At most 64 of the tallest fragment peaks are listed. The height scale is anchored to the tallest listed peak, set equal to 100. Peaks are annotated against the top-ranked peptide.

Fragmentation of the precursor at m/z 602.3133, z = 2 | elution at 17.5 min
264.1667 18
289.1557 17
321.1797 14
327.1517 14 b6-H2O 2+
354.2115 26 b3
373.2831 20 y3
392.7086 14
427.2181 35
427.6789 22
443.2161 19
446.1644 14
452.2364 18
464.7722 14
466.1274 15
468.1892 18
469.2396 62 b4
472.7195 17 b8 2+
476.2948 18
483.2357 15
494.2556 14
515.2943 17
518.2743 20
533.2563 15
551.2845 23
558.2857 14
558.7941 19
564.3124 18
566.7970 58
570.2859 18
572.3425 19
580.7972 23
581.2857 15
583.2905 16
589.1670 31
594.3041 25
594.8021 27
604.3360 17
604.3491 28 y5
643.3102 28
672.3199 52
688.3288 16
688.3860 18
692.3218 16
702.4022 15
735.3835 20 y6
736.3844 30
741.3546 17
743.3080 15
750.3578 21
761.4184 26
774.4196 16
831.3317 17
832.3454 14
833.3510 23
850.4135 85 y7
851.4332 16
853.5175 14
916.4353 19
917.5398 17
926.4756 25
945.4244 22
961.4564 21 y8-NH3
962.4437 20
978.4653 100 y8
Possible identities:
1. [Delta:H(2)C(2)]-AKQDMAC[Carbamidomethyl]LLK, favoured, 80%
Measured neutral mass: 1202.612 Da

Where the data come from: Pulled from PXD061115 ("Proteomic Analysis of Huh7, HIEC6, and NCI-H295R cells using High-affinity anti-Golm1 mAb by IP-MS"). Sample: Homo sapiens. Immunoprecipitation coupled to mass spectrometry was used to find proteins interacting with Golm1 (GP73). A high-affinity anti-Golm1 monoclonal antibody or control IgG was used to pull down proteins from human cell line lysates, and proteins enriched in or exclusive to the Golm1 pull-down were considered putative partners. Sample details: strain: HIEC-6; treatment: control IgG pull-down; extract: immunoprecipitation. The digestion used trypsin. Acquisition was done on Bruker Daltonics timsTOF series.